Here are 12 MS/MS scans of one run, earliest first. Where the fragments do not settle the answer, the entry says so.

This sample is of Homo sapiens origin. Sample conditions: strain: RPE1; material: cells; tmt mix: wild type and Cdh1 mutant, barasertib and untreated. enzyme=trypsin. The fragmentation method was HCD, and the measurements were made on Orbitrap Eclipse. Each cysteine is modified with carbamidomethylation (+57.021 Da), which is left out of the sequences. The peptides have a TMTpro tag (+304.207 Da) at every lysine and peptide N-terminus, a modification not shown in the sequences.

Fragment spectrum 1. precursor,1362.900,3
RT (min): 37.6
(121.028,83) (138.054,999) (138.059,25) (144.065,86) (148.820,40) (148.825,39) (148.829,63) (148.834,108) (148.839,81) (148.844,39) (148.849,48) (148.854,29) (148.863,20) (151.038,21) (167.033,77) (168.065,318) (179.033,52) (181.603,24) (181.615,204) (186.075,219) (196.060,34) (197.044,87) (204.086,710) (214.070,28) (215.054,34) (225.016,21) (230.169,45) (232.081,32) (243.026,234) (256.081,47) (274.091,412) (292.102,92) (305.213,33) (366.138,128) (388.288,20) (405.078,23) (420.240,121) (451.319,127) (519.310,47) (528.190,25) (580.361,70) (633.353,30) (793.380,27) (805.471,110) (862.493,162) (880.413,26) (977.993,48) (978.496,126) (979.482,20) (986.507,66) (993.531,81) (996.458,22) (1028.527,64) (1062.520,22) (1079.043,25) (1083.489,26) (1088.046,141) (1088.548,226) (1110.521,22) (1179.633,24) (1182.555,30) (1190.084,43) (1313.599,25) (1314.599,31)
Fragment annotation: -
Best match: no reliable match

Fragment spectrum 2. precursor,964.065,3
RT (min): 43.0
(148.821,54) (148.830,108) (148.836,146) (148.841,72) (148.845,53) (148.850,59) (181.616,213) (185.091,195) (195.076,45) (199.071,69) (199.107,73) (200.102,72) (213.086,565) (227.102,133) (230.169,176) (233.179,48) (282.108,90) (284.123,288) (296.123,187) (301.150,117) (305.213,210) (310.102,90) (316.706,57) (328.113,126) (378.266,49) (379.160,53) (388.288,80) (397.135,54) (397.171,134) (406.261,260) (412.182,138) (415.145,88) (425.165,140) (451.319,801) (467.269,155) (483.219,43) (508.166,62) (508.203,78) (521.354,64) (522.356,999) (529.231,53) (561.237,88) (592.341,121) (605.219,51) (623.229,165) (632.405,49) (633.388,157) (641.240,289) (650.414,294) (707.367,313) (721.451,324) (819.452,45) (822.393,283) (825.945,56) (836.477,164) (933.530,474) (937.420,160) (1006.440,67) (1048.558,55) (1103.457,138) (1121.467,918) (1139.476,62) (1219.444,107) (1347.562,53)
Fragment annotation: 185.091 int. DP-CO | 199.107 int. PE-CO | 200.102 int. AQ | 213.086 int. DP | 227.102 int. PE | 284.123 int. PDA | 305.213 tag ion | 328.113 int. DPD | 378.266 a1+ | 406.261 b1+ | 412.182 int. PDAQ | 451.319 y1+ | 467.269 y6++ | 483.219 int. PDAQA | 522.356 y2+ | 592.341 b2+ | 632.405 y3-H2O+ | 633.388 y3-NH3+ | 650.414 y3+ | 707.367 b3+ | 721.451 y4+ | 819.452 y5-NH3+ | 822.393 b4+ | 836.477 y5+ | 933.530 y6+ | 937.420 b5+ | 1006.440 b6-H3PO4+ | 1048.558 y7+ | 1121.467 b7-H3PO4+ | 1219.444 b7+ | 1347.562 b9-H3PO4+
Best match: TWDDDS[Phospho]DPES[Phospho]ETDPDAQAK, 0.75 or TWDDDS[Phospho]DPESET[Phospho]DPDAQAK, 0.25
These differ only in where the modification sits.

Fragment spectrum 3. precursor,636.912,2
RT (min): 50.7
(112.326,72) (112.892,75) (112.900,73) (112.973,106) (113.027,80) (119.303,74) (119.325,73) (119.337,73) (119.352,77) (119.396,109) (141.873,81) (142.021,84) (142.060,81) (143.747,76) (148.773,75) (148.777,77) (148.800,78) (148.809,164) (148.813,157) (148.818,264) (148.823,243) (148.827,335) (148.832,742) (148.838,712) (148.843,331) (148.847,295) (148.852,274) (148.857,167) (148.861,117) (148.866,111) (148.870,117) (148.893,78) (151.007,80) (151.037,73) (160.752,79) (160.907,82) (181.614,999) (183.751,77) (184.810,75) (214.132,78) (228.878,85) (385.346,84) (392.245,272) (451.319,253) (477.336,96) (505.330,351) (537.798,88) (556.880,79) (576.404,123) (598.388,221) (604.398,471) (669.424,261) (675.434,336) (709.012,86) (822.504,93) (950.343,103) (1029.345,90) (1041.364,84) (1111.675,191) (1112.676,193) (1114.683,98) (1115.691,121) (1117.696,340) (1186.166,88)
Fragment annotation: -
Best match: no reliable match

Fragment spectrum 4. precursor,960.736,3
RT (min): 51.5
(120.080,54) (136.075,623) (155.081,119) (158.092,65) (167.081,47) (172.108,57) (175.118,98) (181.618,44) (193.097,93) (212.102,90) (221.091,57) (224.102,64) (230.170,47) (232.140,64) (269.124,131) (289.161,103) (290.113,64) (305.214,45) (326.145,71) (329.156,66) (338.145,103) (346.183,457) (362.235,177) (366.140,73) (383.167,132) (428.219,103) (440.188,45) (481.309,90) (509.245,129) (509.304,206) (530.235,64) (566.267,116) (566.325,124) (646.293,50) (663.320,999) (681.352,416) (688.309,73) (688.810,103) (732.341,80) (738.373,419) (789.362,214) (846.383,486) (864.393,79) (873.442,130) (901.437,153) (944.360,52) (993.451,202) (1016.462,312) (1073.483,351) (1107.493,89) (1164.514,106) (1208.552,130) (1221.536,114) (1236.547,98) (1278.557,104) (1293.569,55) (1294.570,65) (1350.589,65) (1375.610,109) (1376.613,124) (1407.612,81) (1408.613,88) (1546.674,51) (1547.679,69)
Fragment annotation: -
Best match: no reliable match

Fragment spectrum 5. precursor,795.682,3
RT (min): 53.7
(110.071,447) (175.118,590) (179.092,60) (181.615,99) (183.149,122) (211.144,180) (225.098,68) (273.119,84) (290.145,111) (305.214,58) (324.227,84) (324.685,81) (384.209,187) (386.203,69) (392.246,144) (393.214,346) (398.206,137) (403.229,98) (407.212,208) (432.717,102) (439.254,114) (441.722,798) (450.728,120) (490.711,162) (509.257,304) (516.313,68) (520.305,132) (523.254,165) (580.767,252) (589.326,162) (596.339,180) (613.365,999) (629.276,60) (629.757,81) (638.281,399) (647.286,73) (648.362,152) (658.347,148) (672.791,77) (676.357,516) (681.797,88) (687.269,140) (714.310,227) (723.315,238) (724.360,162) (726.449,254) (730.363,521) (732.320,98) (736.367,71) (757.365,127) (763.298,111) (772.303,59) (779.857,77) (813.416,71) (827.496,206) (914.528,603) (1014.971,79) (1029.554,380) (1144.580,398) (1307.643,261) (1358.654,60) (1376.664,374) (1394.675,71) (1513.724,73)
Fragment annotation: 110.071 imm(H) | 175.118 y1+ | 183.149 int. LP-CO | 211.144 int. LP | 225.098 int. SH | 273.119 y2-NH3+ | 290.145 y2+ | 305.214 tag ion | 324.227 int. LPL | 386.203 y3-NH3+ | 392.246 b1+ | 403.229 y3+ | 407.212 b5-H3PO4++ | 439.254 int. PLID | 490.711 b6-H3PO4++ | 516.313 y4+ | 520.305 b2+ | 589.326 b3-H3PO4+ | 596.339 y5-NH3+ | 613.365 y5+ | 629.757 b8-H3PO4++ | 676.357 b4-H3PO4+ | 687.269 b9-H3PO4++ | 726.449 y6+ | 757.365 y13-H3PO4++ | 813.416 b5-H3PO4+ | 827.496 y7+ | 914.528 y8+ | 1029.554 y9+ | 1144.580 y10+ | 1307.643 y11+ | 1376.664 y12-H3PO4+ | 1513.724 y13-H3PO4+
Best match: SQS[Phospho]SHS[Phospho]YDDSTLPLIDR, 0.85 or SQSS[Phospho]HS[Phospho]YDDSTLPLIDR, 0.10
These differ only in where the modification sits.
Calculated monoisotopic mass: 2384.0259 Da | Residues the ladder does not order: S3-S6

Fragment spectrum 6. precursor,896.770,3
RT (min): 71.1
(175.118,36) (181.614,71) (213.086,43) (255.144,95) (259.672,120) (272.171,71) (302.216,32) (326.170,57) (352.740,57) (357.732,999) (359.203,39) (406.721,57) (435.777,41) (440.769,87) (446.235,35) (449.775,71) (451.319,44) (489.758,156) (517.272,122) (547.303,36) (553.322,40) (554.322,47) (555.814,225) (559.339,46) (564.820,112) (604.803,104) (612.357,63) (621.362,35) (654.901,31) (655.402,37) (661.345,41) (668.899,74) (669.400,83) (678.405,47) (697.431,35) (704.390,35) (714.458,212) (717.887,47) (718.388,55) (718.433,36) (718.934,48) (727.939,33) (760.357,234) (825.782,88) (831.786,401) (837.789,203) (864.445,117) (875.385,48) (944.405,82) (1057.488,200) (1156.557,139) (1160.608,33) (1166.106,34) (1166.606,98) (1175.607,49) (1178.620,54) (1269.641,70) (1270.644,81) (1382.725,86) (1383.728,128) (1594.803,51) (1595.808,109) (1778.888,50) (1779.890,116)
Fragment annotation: 175.118 y1+ | 213.086 int. PD | 255.144 y2-NH3+ | 259.672 b2++ | 272.171 y2+ | 326.170 int. PDI | 357.732 b4-H3PO4++ | 359.203 y3+ | 406.721 b4++ | 446.235 y4+ | 449.775 b6-H3PO4++ | 489.758 b6-H2O++ | 517.272 y5+ | 555.814 b8-H3PO4++ | 604.803 b8++ | 612.357 b9-H3PO4++ | 661.345 b9++ | 668.899 b10-H3PO4++ | 669.400 b10-H3PO4++ isotope | 714.458 b4-H3PO4+ | 717.887 b10++ | 718.388 b10++ isotope | 718.433 b11-H3PO4++ | 718.934 b11-H3PO4++ isotope | 760.357 y7+ | 875.385 y8+ | 944.405 y9-H3PO4+ | 1057.488 y10-H3PO4+ | 1156.557 y11-H3PO4+ | 1269.641 y12-H3PO4+ | 1270.644 y12-H3PO4+ isotope | 1382.725 y13-H3PO4+ | 1383.728 y13-H3PO4+ isotope | 1594.803 y15-H3PO4+ | 1778.888 y17-H3PO4+
Best match: GRLT[Phospho]PSPDIIVLS[Phospho]DNEASSPR, 0.99
Calculated monoisotopic mass: 2687.2893 Da | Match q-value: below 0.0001 | Residues the ladder does not order: G1-R2, L3-T4, P5-D8, V11-S13, N15-E16

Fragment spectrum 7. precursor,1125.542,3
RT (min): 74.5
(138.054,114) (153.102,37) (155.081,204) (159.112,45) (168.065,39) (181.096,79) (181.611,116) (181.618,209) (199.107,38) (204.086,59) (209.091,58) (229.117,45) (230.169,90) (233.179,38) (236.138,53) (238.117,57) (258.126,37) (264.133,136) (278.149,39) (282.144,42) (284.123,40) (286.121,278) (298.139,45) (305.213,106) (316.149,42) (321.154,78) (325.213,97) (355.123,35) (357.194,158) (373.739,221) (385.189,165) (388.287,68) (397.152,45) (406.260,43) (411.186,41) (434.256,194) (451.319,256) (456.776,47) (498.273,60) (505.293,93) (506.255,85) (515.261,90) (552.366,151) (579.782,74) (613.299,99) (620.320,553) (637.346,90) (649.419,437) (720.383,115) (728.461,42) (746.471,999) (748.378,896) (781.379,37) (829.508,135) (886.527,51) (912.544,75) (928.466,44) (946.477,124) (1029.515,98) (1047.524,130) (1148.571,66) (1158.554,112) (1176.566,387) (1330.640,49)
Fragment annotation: -
Best match: none found

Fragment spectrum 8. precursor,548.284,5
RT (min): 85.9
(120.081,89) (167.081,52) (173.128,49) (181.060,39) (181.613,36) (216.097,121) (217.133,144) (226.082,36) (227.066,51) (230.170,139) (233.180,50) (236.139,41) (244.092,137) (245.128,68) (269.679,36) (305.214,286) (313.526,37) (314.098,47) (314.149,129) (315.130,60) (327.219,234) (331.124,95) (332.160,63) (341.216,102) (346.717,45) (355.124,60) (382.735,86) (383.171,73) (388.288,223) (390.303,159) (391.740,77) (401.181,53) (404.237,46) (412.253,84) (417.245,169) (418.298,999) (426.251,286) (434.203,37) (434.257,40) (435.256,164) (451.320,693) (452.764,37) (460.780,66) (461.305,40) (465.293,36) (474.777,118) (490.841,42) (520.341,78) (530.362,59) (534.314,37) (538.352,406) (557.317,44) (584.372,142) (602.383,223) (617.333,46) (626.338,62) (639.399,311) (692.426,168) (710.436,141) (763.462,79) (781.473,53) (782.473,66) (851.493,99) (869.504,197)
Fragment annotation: 120.081 imm(F) | 216.097 int. SQ | 217.133 int. PF-CO | 244.092 int. QD | 245.128 int. PF | 269.679 y2++ | 305.214 tag ion | 314.149 int. SPF-H2O | 315.130 int. DQA | 331.124 int. SQD | 332.160 int. SPF | 346.717 y4-H2O++ | 390.303 a1+ | 418.298 b1+ | 451.320 y1+ | 520.341 y2-H2O+ | 538.352 y2+ | 584.372 b3-H3PO4+ | 639.399 y3+ | 692.426 y4-H2O+ | 710.436 y4+ | 763.462 y5-H2O+ | 781.473 y5+ | 782.473 b5-H3PO4+ | 869.504 b6-H3PO4+
Best match: LPS[Phospho]PTSPFSSLSQDQAATSK, 0.40 or LPSPT[Phospho]SPFSSLSQDQAATSK, 0.30 or LPSPTS[Phospho]PFSSLSQDQAATSK, 0.15
These differ only in where the modification sits.

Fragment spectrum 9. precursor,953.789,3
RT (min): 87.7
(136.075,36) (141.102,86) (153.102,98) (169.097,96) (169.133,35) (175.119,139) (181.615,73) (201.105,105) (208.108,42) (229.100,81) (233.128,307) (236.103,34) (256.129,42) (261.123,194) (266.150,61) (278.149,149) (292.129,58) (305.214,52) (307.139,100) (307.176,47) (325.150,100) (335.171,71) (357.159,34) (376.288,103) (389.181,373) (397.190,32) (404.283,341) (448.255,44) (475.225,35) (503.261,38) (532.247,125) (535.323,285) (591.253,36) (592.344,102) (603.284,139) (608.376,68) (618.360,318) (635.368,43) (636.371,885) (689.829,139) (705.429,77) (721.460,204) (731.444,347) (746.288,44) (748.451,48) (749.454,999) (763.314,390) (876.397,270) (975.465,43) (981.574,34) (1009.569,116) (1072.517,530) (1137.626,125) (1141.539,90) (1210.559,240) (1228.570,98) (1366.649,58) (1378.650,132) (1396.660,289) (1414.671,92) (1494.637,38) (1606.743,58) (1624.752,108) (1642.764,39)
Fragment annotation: 136.075 imm(Y) | 141.102 int. PA-CO | 169.097 int. PA | 175.119 y1+ | 201.105 int. PM-CO | 229.100 int. PM | 233.128 int. PY-CO | 256.129 int. PAS | 261.123 int. PY | 292.129 int. YQ | 305.214 tag ion | 357.159 int. QPM | 376.288 a1+ | 389.181 int. PYQ | 397.190 int. PMPA | 404.283 b1+ | 475.225 y4+ | 532.247 y5+ | 535.323 b2+ | 603.284 y6+ | 608.376 a3+ | 618.360 b3-H2O+ | 636.371 b3+ | 721.460 a4+ | 731.444 b4-H2O+ | 746.288 y7-NH3+ | 749.454 b4+ | 763.314 y7+ | 876.397 y8+ | 975.465 y9+ | 981.574 a6+ | 1009.569 b6+ | 1072.517 y10+ | 1137.626 b7+ | 1141.539 y11-H3PO4+ | 1228.570 y12-H3PO4+ | 1396.660 y14-H3PO4+ | 1494.637 y14+ | 1624.752 y16-H3PO4+
Best match: VMTIPYQPMPASS[Phospho]PVICAGGQDR, 0.95
Calculated monoisotopic mass: 2858.3491 Da | Residues the ladder does not order: P5-Y6, P8-M9, P10-S13, G20-D22

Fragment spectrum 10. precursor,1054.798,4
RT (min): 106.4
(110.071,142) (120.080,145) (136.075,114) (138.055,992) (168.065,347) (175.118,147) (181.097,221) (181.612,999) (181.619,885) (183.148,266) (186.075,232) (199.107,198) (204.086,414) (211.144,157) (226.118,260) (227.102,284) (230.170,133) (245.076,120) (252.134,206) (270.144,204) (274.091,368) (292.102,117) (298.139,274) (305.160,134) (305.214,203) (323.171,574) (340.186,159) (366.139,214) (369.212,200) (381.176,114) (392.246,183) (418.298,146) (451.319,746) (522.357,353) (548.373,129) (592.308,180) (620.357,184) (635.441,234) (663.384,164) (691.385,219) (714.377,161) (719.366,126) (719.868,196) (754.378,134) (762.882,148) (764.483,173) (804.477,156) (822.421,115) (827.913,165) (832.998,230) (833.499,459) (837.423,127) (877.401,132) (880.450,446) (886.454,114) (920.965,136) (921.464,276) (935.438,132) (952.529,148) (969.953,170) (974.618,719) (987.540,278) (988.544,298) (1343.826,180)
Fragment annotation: -
Best match: no reliable match

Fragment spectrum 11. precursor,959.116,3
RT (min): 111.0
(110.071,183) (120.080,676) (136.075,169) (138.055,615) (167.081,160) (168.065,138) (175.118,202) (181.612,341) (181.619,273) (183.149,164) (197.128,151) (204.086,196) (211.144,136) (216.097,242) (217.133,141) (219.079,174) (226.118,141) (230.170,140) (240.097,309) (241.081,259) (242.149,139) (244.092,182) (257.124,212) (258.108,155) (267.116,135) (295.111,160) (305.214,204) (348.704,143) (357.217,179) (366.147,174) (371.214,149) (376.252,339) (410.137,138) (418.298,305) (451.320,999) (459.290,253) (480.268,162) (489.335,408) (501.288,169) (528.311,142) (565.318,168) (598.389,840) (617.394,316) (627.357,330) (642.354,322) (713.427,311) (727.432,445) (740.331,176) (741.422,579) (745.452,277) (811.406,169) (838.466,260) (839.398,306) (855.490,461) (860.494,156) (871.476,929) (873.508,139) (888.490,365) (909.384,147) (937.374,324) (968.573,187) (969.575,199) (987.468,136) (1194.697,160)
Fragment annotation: 120.080 imm(F) | 305.214 tag ion | 366.147 int. FAM[Oxidation] | 376.252 b1+ | 410.137 int. M[Oxidation]FD | 451.320 y1+ | 459.290 b2-H3PO4+ | 598.389 y2+ | 727.432 y3+ | 740.331 b4-H3PO4+ | 838.466 y4-NH3+ | 839.398 b5-H3PO4+ | 855.490 y4+ | 909.384 a5+ | 937.374 b5+ | 968.573 y5+ | 969.575 y5+ isotope
Best match: AT[Phospho]S[Phospho]NVFAM[Oxidation]FDQSQIQEFK, 0.99
Calculated monoisotopic mass: 2874.3198 Da | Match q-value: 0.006 | Residues the ladder does not order: T2-V5, F6-Q13

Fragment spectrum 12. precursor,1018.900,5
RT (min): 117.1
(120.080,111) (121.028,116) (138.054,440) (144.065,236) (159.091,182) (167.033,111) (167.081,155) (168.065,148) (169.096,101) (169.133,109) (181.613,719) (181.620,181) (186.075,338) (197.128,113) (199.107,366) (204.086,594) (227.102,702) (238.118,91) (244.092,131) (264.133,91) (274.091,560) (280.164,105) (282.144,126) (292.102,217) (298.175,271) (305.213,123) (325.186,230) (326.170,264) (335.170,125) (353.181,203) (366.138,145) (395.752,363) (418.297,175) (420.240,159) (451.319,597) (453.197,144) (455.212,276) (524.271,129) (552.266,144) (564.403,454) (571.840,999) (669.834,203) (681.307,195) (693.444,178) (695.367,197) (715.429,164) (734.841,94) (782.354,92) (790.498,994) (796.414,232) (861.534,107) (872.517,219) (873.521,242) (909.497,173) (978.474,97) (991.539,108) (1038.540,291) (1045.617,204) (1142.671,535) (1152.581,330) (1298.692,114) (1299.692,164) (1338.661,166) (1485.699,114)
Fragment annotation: -
Best match: unknown